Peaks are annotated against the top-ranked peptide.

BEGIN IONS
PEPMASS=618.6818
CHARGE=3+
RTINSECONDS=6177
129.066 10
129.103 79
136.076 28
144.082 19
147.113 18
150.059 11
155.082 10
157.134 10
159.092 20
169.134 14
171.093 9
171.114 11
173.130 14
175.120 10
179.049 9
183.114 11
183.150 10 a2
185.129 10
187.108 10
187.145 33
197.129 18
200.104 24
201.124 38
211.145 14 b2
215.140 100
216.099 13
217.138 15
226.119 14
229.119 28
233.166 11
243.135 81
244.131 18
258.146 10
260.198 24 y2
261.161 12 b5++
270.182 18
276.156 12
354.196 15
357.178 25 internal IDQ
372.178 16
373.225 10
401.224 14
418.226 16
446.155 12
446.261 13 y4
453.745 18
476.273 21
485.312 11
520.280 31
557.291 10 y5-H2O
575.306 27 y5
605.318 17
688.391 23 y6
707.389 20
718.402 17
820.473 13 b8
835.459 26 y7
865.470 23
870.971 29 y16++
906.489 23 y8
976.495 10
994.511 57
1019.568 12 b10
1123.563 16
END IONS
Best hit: IPGRPAIDQAFLEADKL
Confidence: 95%
Other candidates: none in contention
Precursor error: +10.2 ppm
Explained intensity: 20%
Bonds covered: 10 of 16
Peptide ends: one end was not made by the enzyme
Residues the ladder does not order: G3-P5, A6-D8, A14-D15, K16-L17

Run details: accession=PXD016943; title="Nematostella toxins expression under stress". Sample origin: Nematostella vectensis. Experimental condition: material: whole polyps (3 females pooled); strain: North Carolina population; treatment: control (20 °C, normal conditions). Enzymatic digestion was performed using trypsin. The instrument in this experiment was Q Exactive; ions were fragmented by HCD.